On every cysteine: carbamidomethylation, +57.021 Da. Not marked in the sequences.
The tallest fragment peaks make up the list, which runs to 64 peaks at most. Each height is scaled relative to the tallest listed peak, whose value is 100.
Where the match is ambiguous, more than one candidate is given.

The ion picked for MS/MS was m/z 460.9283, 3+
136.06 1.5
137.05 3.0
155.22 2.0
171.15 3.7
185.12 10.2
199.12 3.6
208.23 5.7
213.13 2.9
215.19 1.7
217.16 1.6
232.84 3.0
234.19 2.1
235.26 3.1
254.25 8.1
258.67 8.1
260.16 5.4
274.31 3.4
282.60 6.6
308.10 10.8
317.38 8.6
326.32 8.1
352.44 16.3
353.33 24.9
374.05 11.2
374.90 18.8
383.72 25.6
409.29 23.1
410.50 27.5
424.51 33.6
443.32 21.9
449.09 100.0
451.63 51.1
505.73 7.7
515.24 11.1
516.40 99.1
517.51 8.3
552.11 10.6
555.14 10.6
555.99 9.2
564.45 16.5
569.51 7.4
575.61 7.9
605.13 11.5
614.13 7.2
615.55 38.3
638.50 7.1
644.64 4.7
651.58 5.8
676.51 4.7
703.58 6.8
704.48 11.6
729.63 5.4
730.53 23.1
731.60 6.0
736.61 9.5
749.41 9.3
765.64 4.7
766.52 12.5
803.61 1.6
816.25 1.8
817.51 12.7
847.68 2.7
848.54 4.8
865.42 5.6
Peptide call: AK[Label:13C(6)15N(2)]ELNSDVYVVK[Label:13C(6)15N(2)] [very strong, 99%]
Mods: a heavy SILAC label on K2 and a heavy SILAC label on K12
Calculated monoisotopic mass: 1379.7631 Da
Precursor error: -0.0 ppm
Intensity explained: 51%
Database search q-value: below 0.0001
Precursor neutral mass: 1379.763 Da
Order not fixed by the main ion series: A1-K2, E3-N5
Marked peaks: 155.22 -> y1, 208.23 -> b2, 254.25 -> y2, 317.38 -> b6-H2O 2+, 326.32 -> b6 2+, 353.33 -> y3, 374.90 -> b7-H2O 2+, 383.72 -> b7 2+, 409.29 -> y7 2+, 424.51 -> b8-H2O 2+, 515.24 -> b9 2+, 516.40 -> y4, 517.51 -> y4 13C, 564.45 -> b5, 605.13 -> b11-H2O 2+, 614.13 -> b11 2+, 615.55 -> y5, 651.58 -> b6, 730.53 -> y6, 731.60 -> y6 13C, 749.41 -> b7-NH3, 766.52 -> b7, 817.51 -> y7, 848.54 -> b8-NH3, 865.42 -> b8

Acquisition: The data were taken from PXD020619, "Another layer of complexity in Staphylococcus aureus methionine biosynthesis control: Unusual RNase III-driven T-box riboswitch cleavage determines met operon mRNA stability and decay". Sample: Staphylococcus aureus subsp. aureus str. Newman. Sample details: strain: Newman; material: cells; medium: chemically defined medium without methionine; treatment: methionine addition after methionine deprivation; dose: 10 mM methionine. The digesting enzyme was trypsin. Fragments were measured at unit resolution, so match them within 0.5 m/z.